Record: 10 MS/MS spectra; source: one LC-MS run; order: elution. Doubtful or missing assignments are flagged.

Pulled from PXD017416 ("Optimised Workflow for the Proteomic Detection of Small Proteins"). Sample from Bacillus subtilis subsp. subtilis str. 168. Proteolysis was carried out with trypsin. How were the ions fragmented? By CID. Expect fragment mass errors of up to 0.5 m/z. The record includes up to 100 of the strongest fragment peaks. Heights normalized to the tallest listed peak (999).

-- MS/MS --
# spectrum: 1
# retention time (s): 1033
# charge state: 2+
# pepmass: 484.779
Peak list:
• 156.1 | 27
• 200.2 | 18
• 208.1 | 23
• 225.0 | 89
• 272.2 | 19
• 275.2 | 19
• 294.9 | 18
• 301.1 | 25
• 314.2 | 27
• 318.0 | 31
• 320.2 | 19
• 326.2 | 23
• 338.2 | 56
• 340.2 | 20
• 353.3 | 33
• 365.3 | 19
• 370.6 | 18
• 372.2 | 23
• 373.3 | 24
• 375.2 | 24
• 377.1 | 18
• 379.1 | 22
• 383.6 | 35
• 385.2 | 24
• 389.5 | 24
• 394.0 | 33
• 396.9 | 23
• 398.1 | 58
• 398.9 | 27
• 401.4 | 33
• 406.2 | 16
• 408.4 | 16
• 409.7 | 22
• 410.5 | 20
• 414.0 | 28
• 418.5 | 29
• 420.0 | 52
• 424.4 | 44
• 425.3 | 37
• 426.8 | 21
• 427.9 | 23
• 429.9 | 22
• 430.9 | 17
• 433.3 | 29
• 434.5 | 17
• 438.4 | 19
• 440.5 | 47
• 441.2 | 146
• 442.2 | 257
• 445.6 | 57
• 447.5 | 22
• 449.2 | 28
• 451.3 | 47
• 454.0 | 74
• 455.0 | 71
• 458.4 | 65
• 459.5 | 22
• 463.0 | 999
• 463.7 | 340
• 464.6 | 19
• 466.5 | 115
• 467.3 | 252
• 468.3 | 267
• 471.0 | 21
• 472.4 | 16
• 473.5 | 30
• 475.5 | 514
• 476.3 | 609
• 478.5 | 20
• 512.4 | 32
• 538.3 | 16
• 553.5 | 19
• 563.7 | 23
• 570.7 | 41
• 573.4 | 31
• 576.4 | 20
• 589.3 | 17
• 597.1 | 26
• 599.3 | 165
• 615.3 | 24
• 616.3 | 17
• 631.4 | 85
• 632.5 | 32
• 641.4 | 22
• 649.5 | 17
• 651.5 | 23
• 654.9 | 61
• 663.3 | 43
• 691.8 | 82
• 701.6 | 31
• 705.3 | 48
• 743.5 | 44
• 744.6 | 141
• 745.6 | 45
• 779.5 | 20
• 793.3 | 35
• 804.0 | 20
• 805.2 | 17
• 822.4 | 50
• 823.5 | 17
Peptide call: SHIEALK(+43.01)K (highly likely)
Fragment annotation: 475.5 = precursor-H2O++, 467.3 = b4, 441.2 = y7++, 744.6 = y6, 225.0 = b2, 631.4 = y5, 338.2 = b3, 822.4 = b7, 745.6 = y6 iso1, 632.5 = y5 iso1, 449.2 = b4-H2O, 651.5 = b6, 823.5 = b7 iso1

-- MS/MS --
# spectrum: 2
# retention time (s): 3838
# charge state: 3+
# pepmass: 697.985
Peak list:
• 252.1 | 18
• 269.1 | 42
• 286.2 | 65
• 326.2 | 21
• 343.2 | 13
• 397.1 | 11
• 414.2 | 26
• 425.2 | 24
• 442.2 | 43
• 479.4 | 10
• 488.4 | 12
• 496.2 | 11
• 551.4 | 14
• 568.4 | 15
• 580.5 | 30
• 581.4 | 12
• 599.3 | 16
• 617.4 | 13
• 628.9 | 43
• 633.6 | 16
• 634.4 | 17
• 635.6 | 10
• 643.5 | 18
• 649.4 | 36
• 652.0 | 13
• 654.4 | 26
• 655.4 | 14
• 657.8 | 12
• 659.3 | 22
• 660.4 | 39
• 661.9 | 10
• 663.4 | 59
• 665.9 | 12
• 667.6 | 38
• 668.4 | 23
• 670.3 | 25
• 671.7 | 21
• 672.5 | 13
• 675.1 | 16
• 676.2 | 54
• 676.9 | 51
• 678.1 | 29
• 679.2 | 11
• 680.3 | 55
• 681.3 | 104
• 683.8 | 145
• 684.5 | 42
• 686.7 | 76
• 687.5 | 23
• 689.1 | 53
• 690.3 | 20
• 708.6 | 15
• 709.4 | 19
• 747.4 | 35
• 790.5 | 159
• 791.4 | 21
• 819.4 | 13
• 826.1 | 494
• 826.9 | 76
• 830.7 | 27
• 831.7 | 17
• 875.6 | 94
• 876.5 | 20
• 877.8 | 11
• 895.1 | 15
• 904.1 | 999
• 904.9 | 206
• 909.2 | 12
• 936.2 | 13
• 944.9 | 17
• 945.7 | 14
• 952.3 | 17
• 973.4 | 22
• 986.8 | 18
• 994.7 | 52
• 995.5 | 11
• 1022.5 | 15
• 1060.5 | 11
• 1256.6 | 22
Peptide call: (+43.01)-NKGVAYC(+57.02)PHC(+57.02)DGPLFEGK (about even); or NK(+43.01)GVAYC(+57.02)PHC(+57.02)DGPLFEGK (about even)
The fragments leave the site open.
Fragment annotation for the leading candidate: 904.1 = y16++, 826.1 = y14++, 790.5 = y13++, 875.6 = y15++, 286.2 = b2, 676.2 = b6, 442.2 = b4, 628.9 = y11++, 269.1 = b2-NH3, 747.4 = y7, 580.5 = y10++, 425.2 = b4-NH3, 973.4 = b17++, 1256.6 = y11, 659.3 = b6-NH3, 326.2 = b3-NH3

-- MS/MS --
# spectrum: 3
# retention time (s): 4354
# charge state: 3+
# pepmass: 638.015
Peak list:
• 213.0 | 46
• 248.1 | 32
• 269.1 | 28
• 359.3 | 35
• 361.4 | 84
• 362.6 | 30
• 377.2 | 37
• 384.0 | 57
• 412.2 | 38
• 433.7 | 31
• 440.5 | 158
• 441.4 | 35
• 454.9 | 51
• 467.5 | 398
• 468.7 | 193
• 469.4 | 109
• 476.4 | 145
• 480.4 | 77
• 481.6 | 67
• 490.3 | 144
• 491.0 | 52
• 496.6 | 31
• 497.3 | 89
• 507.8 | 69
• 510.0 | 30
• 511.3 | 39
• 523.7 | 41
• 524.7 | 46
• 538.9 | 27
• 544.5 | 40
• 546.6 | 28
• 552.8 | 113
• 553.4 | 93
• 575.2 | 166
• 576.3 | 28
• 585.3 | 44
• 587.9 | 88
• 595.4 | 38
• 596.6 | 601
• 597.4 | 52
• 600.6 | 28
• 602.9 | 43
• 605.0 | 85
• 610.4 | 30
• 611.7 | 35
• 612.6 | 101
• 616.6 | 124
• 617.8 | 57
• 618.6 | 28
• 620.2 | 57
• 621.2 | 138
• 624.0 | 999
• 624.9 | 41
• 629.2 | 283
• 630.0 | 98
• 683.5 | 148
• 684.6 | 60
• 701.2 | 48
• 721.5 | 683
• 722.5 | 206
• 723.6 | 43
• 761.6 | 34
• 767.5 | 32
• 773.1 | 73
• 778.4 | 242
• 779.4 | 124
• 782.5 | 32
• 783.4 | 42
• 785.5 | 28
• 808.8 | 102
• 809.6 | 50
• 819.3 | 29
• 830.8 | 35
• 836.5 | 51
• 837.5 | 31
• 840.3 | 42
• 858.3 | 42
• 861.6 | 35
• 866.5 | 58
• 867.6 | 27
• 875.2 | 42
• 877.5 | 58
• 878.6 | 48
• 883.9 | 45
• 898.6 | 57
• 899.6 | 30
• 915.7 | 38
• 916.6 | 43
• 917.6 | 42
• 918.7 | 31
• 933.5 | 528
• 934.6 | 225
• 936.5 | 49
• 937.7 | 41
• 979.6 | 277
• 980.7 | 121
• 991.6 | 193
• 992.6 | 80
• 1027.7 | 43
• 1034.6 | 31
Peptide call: (+43.01)-GPVAKRDVLPDPIYNSK (more likely than not)
Fragment annotation: 721.5 = y6, 596.6 = b11++, 933.5 = y8, 467.5 = y8++, 979.6 = b9, 934.6 = y8 iso1, 722.5 = y6 iso1, 490.3 = b9++, 980.7 = b9 iso1, 808.8 = y14++, 605.0 = y16+++, 361.4 = y6++, 866.5 = b8, 836.5 = y7, 511.3 = y4, 767.5 = b7, 837.5 = y7 iso1, 867.6 = b8 iso1

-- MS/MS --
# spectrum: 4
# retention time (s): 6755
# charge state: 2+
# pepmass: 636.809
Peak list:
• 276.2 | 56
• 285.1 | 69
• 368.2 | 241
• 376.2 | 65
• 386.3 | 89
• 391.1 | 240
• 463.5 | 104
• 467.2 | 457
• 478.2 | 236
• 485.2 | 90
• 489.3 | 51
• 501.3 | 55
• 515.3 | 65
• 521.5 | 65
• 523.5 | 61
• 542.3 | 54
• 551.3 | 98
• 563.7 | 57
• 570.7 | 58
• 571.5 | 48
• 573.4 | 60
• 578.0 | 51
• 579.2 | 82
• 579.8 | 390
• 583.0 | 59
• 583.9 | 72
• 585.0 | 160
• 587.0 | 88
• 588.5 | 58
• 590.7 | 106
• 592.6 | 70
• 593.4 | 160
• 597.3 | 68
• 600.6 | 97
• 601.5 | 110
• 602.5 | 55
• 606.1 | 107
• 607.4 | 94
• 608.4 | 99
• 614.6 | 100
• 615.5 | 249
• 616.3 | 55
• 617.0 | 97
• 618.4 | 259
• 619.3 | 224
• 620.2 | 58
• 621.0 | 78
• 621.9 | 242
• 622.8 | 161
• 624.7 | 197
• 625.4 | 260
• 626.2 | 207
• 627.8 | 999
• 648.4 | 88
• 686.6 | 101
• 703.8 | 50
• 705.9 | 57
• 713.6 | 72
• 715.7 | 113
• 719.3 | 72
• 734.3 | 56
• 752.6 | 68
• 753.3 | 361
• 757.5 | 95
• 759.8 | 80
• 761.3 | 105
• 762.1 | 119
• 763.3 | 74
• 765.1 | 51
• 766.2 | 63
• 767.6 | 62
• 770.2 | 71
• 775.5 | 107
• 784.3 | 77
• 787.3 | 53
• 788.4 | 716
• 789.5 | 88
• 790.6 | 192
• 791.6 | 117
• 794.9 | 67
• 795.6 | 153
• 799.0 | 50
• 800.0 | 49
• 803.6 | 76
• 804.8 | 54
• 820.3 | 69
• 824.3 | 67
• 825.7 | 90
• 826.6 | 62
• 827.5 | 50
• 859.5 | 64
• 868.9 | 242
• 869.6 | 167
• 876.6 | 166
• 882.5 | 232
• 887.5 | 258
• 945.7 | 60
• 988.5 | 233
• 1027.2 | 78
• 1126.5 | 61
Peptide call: (+43.01)-GALTVYFSDEK (highly likely)
Fragment annotation: 627.8 = precursor-H2O++, 788.4 = y6, 467.2 = b5-H2O, 625.4 = y5, 887.5 = y7, 368.2 = b4-H2O, 391.1 = y3, 478.2 = y4, 988.5 = y8, 882.5 = b8, 795.6 = b7, 551.3 = y9++, 485.2 = b5, 386.3 = b4, 587.0 = y10++, 789.5 = y6 iso1, 648.4 = b6, 1126.5 = b10, 276.2 = y2

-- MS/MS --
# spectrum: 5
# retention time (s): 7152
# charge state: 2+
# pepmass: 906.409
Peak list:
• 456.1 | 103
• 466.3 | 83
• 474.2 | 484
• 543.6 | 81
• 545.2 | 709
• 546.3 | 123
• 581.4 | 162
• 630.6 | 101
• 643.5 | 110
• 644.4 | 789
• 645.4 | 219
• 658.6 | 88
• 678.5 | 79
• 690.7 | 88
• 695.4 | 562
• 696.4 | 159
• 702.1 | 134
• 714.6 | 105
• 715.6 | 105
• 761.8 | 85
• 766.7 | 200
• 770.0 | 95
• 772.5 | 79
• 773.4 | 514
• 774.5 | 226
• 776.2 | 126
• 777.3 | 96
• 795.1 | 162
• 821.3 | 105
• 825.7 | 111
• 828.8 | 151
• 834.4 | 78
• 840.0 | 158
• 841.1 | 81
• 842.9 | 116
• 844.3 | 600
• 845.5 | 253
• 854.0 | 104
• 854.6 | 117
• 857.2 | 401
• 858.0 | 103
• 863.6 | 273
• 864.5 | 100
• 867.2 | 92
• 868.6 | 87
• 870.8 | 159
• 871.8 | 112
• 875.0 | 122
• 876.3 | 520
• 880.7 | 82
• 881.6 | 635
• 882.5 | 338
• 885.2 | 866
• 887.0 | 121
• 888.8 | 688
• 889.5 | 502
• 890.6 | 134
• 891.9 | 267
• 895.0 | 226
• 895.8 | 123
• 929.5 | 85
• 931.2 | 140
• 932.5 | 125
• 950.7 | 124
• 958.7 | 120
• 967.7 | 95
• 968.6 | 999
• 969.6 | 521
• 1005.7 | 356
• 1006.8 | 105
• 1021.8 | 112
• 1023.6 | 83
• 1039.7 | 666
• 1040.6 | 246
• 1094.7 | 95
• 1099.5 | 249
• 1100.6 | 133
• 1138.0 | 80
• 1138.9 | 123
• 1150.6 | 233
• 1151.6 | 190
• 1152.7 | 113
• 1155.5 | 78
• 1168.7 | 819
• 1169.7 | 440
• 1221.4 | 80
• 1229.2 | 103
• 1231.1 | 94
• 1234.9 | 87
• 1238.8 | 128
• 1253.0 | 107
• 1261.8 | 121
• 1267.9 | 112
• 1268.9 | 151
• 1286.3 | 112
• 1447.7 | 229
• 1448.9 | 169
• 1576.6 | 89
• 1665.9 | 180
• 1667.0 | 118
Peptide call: (+43.01)-TEAEAVEASWNDTFAK (highly likely)
Fragment annotation: 968.6 = y8, 1168.7 = y10, 644.4 = b6, 545.2 = b5, 1039.7 = y9, 881.6 = y7, 844.3 = b8, 695.4 = y6, 969.6 = y8 iso1, 773.4 = b7, 474.2 = b4, 1169.7 = y10 iso1, 882.5 = y7 iso1, 845.5 = b8 iso1, 1099.5 = b10-H2O, 1040.6 = y9 iso1, 1150.6 = y10-H2O, 1447.7 = b13, 774.5 = b7 iso1, 645.4 = b6 iso1, 1151.6 = y10-H2O iso1, 1665.9 = b15, 1448.9 = b13 iso1, 581.4 = y5, 696.4 = y6 iso1, 1100.6 = b10-H2O iso1, 546.3 = b5 iso1, 1667.0 = b15 iso1, 770.0 = y14++, 1576.6 = b14-H2O, 466.3 = y4, 678.5 = y6-NH3, 834.4 = y15++

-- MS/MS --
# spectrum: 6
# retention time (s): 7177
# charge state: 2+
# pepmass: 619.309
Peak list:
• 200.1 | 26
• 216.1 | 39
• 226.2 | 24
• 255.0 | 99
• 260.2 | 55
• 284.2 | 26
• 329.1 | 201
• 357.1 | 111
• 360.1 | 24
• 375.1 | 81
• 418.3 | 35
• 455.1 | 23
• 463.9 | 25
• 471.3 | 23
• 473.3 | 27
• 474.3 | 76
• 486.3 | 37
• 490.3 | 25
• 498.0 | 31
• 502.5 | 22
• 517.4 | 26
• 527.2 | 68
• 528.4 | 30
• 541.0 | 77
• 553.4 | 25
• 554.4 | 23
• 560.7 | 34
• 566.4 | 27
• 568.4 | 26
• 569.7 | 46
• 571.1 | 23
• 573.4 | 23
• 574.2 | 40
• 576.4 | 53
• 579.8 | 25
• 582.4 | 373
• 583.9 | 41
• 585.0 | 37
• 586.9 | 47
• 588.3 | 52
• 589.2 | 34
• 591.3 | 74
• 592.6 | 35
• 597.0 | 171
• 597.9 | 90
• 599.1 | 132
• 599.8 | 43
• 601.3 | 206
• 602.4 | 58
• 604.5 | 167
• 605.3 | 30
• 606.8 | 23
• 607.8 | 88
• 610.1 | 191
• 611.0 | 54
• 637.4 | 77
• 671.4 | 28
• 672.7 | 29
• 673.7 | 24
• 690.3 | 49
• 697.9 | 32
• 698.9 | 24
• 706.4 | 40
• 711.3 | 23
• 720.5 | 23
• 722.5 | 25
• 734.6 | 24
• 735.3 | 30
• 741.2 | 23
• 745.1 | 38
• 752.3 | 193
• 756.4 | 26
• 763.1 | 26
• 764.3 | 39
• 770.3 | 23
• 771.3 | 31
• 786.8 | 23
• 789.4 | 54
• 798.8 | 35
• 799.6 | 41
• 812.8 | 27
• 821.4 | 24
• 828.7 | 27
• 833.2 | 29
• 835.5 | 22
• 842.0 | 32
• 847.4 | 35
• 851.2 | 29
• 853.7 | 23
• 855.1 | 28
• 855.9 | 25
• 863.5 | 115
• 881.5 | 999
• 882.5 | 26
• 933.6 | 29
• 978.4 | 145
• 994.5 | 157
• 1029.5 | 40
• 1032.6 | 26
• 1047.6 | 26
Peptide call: (+57.02)-WLEDYVDLK (highly likely)
Fragment annotation: 881.5 = y7, 601.3 = b4, 329.1 = a2, 752.3 = y6, 610.1 = precursor-H2O++, 994.5 = y8, 978.4 = b7, 863.5 = b6 or y7-H2O, 357.1 = b2, 375.1 = y3, 637.4 = y5, 474.3 = y4, 602.4 = b4 iso1, 260.2 = y2, 764.3 = b5, 486.3 = b3, 882.5 = y7 iso1

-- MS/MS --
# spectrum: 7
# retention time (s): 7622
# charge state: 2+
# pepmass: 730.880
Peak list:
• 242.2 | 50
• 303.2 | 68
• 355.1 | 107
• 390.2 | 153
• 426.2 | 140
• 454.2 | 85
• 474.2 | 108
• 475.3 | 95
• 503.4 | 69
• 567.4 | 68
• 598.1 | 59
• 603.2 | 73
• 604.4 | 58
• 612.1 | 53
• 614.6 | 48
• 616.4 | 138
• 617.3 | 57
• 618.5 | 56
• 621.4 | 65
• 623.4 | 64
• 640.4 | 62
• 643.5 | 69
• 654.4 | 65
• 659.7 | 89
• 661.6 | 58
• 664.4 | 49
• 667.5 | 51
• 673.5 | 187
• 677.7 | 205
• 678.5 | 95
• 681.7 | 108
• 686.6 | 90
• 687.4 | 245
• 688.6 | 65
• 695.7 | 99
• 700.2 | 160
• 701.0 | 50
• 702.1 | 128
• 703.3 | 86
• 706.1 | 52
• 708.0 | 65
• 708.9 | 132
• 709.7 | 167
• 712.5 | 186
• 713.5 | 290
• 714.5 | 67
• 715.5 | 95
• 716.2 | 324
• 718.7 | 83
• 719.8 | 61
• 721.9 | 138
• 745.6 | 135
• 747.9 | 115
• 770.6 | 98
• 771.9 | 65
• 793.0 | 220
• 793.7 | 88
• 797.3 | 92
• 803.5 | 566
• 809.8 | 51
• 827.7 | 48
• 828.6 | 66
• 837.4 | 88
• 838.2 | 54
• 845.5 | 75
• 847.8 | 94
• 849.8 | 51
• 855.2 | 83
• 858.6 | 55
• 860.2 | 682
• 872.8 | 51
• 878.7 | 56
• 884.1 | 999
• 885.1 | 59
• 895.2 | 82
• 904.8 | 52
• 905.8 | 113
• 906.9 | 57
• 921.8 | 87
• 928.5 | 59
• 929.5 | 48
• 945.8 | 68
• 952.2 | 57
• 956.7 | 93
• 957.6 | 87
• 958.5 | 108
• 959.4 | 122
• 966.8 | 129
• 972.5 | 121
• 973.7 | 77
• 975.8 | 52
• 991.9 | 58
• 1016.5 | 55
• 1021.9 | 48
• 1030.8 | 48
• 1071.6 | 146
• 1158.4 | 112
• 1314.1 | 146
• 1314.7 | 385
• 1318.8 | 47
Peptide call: (+43.01)-VSDEELEIISGVK (highly likely)
Fragment annotation: 1314.7 = b12, 716.2 = b6, 390.2 = y4, 1071.6 = b9, 721.9 = precursor-H2O++, 616.4 = y6, 745.6 = y7, 1158.4 = b10, 958.5 = b8, 474.2 = b4, 845.5 = b7, 603.2 = b5, 503.4 = y5, 303.2 = y3, 617.3 = y6 iso1, 858.6 = y8, 1318.8 = y12

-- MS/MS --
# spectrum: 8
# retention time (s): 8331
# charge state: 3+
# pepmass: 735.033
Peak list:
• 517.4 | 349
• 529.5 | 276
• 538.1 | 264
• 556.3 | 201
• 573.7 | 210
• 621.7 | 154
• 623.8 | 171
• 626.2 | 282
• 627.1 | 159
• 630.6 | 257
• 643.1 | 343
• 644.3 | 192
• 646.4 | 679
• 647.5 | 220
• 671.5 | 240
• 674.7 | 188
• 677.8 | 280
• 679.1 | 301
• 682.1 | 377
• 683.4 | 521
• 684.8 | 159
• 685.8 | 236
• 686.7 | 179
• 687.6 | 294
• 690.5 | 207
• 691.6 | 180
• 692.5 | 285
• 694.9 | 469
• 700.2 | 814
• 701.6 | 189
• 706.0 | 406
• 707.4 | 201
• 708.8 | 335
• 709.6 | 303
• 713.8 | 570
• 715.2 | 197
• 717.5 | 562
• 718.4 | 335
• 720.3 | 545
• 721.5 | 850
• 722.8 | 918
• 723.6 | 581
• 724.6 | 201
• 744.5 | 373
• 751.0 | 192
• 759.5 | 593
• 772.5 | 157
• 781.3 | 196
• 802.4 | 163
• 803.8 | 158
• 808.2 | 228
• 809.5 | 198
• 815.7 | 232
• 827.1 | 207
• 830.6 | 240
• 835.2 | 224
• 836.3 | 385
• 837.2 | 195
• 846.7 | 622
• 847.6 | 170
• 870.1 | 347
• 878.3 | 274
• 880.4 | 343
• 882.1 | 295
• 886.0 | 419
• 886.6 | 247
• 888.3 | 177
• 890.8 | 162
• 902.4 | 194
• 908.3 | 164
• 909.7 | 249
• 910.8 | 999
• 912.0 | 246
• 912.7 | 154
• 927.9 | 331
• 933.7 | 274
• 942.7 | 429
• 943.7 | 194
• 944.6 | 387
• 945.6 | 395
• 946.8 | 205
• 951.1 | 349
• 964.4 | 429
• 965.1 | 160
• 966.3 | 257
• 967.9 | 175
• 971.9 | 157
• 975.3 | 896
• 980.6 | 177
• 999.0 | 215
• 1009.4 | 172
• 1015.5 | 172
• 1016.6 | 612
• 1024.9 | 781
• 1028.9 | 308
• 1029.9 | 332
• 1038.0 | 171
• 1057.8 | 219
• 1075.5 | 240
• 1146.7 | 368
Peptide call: (+57.02)-GANDDITPAYALNALEQIEK (about even)
Fragment annotation: 722.8 = b14++, 646.4 = y5, 759.5 = y6, 964.4 = b18++, 944.6 = y8, 682.1 = y12++, 744.5 = b7, 1146.7 = b11, 517.4 = y4, 1028.9 = b19++, 687.6 = b13++, 630.6 = b12++, 1075.5 = b10, 830.6 = y7, 647.5 = y5 iso1, 1057.8 = y9, 781.3 = y14++

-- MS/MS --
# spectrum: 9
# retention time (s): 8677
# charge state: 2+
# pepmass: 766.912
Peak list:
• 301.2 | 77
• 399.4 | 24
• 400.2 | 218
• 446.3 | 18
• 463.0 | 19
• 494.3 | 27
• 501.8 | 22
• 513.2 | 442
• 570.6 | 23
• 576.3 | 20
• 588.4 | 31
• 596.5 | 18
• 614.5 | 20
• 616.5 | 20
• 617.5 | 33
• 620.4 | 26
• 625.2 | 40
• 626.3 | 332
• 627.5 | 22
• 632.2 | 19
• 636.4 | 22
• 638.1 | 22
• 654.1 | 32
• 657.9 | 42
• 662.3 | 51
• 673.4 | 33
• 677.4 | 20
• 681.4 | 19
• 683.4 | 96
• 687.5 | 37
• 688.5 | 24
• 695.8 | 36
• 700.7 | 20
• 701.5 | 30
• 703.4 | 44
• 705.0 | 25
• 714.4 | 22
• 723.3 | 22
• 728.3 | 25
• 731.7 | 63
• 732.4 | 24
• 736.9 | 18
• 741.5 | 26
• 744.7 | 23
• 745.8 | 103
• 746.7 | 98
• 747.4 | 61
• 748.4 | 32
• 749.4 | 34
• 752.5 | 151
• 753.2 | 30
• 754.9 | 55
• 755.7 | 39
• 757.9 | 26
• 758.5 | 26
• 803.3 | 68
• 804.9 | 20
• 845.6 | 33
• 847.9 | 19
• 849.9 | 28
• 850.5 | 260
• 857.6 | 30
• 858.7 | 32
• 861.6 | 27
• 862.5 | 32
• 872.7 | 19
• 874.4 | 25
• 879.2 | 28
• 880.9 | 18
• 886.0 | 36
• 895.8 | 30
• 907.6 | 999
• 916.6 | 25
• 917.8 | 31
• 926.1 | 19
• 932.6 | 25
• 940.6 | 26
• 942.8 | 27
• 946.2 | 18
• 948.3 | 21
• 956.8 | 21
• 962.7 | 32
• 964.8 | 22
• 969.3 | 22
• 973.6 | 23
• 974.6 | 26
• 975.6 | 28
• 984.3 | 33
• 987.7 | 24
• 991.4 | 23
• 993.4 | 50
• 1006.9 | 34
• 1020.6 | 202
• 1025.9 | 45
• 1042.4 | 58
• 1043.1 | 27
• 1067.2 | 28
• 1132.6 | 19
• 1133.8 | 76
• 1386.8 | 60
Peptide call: not identified

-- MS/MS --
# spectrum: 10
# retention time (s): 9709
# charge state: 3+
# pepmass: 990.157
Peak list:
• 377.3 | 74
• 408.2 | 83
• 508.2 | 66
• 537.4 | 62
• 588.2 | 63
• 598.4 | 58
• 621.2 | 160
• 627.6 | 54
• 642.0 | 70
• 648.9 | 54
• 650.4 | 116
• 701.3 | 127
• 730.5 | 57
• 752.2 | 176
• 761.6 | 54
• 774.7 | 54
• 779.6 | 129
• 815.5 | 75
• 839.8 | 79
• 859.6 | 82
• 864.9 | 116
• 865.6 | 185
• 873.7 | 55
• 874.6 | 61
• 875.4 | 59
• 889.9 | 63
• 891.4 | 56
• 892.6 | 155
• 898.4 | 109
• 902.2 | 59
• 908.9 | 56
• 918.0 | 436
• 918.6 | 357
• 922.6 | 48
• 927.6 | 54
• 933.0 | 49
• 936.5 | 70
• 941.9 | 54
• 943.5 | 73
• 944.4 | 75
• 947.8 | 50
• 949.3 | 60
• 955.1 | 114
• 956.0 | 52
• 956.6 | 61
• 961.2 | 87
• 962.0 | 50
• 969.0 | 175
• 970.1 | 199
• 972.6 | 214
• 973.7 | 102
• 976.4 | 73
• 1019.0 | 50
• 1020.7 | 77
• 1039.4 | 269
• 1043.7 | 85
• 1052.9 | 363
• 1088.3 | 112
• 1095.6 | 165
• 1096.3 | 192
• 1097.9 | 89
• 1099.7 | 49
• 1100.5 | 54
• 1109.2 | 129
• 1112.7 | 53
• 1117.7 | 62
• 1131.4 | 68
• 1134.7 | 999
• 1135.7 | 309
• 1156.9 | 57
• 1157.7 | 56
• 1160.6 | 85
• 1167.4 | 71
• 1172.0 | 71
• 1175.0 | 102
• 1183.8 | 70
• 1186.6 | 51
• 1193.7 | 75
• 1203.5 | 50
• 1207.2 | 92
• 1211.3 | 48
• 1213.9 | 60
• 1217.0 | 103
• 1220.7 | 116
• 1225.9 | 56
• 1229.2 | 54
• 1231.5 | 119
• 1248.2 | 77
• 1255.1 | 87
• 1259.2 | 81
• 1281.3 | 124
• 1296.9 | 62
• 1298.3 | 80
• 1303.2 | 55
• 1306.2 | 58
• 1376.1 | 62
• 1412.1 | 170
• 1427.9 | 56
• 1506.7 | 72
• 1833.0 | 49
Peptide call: (+43.01)-ADFMLMILRPTMEELNQIELEFNK (highly likely)
Fragment annotation: 1134.7 = y9 or b9, 918.0 = y15++ or b15++, 1052.9 = y17++, 1039.4 = b17++, 865.6 = b7, 752.2 = b6, 1412.1 = b23++, 1095.6 = b18++, 621.2 = b5, 892.6 = y7, 1109.2 = y18++, 779.6 = y6, 1281.3 = b21++, 1231.5 = y20++, 864.9 = y21+++, 650.4 = y5, 1217.0 = b20++, 1175.0 = y19++, 1043.7 = y17-H2O++, 408.2 = y3, 1020.7 = y8, 377.3 = b3, 508.2 = b4, 537.4 = y4, 1296.9 = y21++, 874.6 = y7-H2O, 1427.9 = y23++